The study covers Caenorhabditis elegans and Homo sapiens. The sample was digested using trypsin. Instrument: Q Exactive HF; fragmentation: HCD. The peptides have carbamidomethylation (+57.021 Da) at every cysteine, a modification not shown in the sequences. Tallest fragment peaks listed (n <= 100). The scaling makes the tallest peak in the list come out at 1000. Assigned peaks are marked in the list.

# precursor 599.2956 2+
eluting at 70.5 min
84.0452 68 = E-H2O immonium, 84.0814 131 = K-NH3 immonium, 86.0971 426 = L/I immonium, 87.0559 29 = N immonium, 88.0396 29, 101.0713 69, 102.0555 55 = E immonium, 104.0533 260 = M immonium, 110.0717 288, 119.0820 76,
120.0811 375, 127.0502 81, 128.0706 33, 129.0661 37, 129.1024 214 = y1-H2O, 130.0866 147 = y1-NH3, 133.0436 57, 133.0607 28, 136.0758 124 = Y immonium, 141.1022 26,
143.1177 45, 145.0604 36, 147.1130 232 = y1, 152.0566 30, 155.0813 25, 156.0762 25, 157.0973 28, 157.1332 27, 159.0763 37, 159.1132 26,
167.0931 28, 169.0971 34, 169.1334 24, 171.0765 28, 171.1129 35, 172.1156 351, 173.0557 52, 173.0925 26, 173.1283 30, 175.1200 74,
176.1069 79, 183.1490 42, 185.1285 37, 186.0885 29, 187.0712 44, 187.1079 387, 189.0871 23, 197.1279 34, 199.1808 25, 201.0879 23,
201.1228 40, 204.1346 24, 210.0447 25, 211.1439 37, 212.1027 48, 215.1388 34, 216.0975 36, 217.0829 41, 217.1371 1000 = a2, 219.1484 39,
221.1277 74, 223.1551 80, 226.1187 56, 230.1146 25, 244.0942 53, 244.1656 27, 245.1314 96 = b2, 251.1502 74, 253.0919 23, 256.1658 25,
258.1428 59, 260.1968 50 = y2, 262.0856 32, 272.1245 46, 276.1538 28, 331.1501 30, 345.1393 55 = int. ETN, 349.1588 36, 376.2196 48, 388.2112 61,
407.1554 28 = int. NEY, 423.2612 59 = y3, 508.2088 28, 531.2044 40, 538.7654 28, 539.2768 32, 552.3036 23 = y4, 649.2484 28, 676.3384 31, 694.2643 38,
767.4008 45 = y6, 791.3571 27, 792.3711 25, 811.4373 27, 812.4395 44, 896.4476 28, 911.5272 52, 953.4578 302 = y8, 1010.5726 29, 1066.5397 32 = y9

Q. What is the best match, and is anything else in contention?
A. MIGETNEYIK (99%)